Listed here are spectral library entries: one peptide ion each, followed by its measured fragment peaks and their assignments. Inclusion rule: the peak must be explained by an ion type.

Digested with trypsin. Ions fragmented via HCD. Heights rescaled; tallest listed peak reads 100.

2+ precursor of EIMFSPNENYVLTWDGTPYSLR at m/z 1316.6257
productMz 215.139 | rel 32 | id a2
productMz 243.134 | rel 44 | id b2
productMz 374.174 | rel 37 | id b3
productMz 521.249 | rel 14 | id b4
productMz 635.353 | rel 82 | id y5
productMz 793.419 | rel 73 | id y7
productMz 908.449 | rel 42 | id y8
productMz 1094.527 | rel 48 | id y9
productMz 1195.572 | rel 83 | id y10
productMz 1308.656 | rel 99 | id y11
productMz 1407.730 | rel 53 | id y12
productMz 1684.839 | rel 30 | id y14
productMz 2024.974 | rel 100 | id y17
productMz 2112.018 | rel 22 | id y18
productMz 2113.009 | rel 34 | id y18 isotope
Confidence in the match: 0.99

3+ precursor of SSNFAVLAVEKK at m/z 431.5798
productMz 147.076 | rel 94 | id a2
productMz 147.114 | rel 47 | id y1
productMz 175.071 | rel 52 | id b2
productMz 275.208 | rel 42 | id y2
productMz 404.251 | rel 39 | id y3
productMz 503.311 | rel 72 | id y4
productMz 574.360 | rel 100 | id y5
productMz 687.437 | rel 84 | id y6
productMz 786.509 | rel 53 | id y7
productMz 857.544 | rel 31 | id y8
Confidence in the match: 0.99